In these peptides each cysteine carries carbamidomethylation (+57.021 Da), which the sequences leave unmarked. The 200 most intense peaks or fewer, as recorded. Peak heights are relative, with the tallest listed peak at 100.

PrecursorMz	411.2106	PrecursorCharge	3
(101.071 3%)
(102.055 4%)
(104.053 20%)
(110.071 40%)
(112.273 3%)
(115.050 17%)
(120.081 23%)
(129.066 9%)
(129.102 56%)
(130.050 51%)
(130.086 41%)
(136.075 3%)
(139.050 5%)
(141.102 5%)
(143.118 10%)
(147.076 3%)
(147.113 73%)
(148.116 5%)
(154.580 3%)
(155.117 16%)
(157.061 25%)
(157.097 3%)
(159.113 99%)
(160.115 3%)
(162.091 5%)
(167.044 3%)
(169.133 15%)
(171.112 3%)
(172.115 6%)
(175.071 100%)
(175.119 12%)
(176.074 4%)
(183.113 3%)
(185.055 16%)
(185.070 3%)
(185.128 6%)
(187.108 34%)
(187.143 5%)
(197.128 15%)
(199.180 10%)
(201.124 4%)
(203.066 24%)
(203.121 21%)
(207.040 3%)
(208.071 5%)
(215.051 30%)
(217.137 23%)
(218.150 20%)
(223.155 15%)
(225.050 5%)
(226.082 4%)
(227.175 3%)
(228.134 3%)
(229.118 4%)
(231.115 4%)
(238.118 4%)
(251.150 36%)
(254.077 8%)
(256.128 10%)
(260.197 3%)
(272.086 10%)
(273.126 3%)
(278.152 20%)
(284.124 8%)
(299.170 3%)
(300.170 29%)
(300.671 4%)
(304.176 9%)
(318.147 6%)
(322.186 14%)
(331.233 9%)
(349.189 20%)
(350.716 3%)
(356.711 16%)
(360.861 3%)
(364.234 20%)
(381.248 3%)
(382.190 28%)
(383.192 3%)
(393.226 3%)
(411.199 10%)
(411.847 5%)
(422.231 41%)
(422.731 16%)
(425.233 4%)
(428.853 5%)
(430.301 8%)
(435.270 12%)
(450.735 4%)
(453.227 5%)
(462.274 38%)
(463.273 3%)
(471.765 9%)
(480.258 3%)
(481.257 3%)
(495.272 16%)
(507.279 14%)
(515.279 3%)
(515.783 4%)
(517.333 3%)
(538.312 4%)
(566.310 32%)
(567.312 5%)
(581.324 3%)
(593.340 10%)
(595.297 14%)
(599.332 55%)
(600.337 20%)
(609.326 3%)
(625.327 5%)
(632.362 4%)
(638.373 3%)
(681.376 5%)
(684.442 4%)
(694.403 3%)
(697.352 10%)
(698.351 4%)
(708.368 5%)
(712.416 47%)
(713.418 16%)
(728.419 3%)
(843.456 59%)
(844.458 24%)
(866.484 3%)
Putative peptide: DSSVMLHLAMK - almost certain, 99%
Mods: none | Theoretical neutral mass: 1230.6101 Da | Backbone bonds with an ion: 9 of 10 | Measured neutral mass: 1230.610 Da
Ion assignments:
147.113 y1
278.152 y2
349.189 y3
462.274 y4
599.332 y5
300.170 y5++
712.416 y6
356.711 y6++
843.456 y7
422.231 y7++
471.765 y8++
515.279 y9++
203.066 b2
129.102 y1-H2O
130.086 y1-NH3
185.055 b2-H2O
272.086 b3-H2O
175.071 a2
159.113 internal SV-CO
185.128 internal LA
187.108 internal SV
203.121 internal VM-CO
223.155 internal LH-CO
231.115 internal VM
251.150 internal LH
318.147 internal SVM
322.186 internal HLA
364.234 internal LHL
382.190 internal MLH
435.270 internal LHLA
453.227 internal HLAM
481.257 internal VMLH
495.272 internal MLHL
104.053 Imm-M
110.071 Imm-H
148.116 y1 isotope
160.115 internal SV-CO isotope
176.074 a2 isotope
300.671 y5++ isotope
383.192 internal MLH isotope
422.731 y7++ isotope
463.273 y4 isotope
515.783 y9++ isotope
600.337 y5 isotope
713.418 y6 isotope
844.458 y7 isotope

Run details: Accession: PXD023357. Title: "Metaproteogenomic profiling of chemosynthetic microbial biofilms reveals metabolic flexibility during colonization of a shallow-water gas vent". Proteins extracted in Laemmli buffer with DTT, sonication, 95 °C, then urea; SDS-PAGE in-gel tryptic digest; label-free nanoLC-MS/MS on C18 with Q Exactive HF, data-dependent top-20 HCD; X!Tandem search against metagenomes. The sample: organism: microbial mat metagenome (Epsilon- and Gammaproteobacteria); material: filamentous microbial biofilm; setting: shallow-water marine gas vent, about 3 m depth; extract: total protein, Laemmli buffer and urea, in-gel trypsin digest; method: label-free nanoLC-MS/MS, C18, Q Exactive HF, data-dependent acquisition. Proteolysis: trypsin.